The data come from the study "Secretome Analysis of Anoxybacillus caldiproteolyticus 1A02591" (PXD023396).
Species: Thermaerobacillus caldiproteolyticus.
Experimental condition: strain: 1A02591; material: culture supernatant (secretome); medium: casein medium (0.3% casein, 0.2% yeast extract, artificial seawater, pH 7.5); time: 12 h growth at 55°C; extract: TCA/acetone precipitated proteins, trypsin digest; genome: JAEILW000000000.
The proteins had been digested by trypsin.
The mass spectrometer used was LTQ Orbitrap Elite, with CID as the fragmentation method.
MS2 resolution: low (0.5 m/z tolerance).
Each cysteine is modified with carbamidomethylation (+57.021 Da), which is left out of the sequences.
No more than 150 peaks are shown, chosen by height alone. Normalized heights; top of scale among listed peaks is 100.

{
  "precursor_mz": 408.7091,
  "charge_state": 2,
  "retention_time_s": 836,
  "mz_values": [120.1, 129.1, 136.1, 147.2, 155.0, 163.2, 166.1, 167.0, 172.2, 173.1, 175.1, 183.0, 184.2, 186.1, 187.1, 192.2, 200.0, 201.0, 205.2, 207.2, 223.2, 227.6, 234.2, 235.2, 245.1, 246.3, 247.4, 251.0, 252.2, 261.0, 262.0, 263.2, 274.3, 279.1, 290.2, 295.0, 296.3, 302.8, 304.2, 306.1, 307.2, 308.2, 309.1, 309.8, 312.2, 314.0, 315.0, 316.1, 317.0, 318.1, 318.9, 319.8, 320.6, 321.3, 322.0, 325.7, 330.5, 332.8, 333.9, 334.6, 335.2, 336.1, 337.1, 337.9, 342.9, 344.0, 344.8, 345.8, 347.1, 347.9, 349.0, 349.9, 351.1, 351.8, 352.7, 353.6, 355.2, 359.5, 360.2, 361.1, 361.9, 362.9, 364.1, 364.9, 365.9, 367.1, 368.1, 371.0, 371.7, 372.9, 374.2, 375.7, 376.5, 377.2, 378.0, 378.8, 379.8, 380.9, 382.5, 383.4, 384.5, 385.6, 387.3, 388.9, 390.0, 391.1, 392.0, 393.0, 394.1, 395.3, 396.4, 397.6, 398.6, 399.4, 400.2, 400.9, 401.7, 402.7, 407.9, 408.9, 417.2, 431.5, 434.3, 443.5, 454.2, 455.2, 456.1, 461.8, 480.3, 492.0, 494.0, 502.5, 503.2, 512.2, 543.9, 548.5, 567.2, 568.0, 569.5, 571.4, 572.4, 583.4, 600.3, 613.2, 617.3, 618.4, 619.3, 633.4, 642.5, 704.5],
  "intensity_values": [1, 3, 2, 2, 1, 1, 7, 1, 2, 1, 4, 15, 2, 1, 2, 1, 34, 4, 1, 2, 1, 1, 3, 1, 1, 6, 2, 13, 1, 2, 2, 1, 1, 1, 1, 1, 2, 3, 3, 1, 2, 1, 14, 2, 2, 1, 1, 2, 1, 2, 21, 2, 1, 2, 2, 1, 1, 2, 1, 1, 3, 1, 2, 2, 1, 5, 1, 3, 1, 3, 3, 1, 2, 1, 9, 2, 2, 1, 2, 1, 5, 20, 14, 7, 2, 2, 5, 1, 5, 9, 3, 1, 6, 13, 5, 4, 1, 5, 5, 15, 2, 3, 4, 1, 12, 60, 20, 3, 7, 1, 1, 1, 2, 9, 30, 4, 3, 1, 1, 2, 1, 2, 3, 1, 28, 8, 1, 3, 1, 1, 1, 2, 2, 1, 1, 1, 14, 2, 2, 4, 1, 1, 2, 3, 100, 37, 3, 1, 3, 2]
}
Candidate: AQYAHAR
Conf.: confident
Alternatives: none
Calculated mass: 815.4038 Da
Matched intensity: 38%
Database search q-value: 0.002
Neutral mass: 815.404 Da
Cleavage: one end was not made by the enzyme
Fragment assignments: 172.2 a2 | 175.1 y1 | 183.0 b2-NH3 | 200.0 b2 | 309.1 y5++ | 335.2 a3 | 362.9 b3 | 383.4 y3 | 384.5 y3 iso1 | 434.3 b4 | 454.2 y4 | 455.2 y4 iso1 | 571.4 b5 | 572.4 b5 iso1 | 617.3 y5 | 618.4 y5 iso1